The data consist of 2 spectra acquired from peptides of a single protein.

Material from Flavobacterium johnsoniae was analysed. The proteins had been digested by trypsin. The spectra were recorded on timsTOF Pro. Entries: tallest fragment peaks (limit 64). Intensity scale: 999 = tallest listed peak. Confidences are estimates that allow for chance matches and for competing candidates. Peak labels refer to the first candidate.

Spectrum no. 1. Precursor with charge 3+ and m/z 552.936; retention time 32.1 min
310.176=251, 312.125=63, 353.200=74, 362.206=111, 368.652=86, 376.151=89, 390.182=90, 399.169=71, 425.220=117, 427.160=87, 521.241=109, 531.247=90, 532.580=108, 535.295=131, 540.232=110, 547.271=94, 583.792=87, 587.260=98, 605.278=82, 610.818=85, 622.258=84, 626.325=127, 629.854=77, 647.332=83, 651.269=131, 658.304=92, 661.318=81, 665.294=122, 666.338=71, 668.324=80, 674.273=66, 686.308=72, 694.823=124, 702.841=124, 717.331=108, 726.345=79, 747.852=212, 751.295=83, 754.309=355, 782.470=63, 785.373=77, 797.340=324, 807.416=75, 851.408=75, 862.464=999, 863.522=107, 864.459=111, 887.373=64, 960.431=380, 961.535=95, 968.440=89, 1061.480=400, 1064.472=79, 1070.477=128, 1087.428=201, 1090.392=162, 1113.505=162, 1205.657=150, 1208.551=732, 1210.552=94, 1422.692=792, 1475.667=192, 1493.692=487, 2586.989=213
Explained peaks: 310.18 [y2+], 362.21 [internal-TLF], 390.18 [y6-H2O++], 531.25 [y8++], 540.23 [y4+], 661.32 [y10++], 665.29 [b11-H2O++], 668.32 [y5+], 702.84 [y11-H2O++], 960.43 [y7+], 1061.48 [y8+], 1208.55 [y9+], 1422.69 [y11+]
Proposed sequence: YATLFTYEKDDYK
Reliability: 0.99
Another precursor seems to contribute: THENSANYSPFVPVDEKFK (4+, m/z 553.02): 754.31 [b7+], 862.46 [y7+], 961.54 [y8+], 1205.66 [y10+]

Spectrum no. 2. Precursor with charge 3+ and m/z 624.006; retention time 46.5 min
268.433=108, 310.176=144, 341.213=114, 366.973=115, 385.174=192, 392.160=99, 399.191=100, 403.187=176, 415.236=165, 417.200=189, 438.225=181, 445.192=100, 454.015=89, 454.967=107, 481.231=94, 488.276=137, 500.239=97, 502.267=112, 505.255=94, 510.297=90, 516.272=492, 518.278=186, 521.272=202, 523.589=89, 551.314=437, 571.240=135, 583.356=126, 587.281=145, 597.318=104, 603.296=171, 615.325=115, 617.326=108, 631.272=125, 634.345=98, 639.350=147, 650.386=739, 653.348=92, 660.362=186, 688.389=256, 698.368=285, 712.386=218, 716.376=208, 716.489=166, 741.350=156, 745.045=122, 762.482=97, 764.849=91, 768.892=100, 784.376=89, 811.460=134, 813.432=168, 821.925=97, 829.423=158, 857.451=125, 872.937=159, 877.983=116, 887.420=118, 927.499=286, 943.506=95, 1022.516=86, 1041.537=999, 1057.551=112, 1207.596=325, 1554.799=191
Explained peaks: 310.18 [y2+], 417.20 [internal-TSDL], 488.28 [b5+], 521.27 [y8++], 551.31 [y4+], 603.30 [b6+], 634.35 [y10++], 650.39 [y5+], 688.39 [a7+], 698.37 [b7-H2O+], 716.38 [b7+], 811.46 [b8-H2O+], 927.50 [y7+], 943.51 [b9+], 1041.54 [y8+], 1057.55 [b10+]
Proposed sequence: TVVTSDLINNYVLQYK
Reliability: 0.99

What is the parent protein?
Peptidoglycan hydrolase (SAMN05444388_11381, A0A1M5UBY8).

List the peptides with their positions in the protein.
TVVTSDLINNYVLQYK (68-83), YATLFTYEKDDYK (170-182).

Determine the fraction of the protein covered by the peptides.
covered=29; length=298 residues; coverage=10%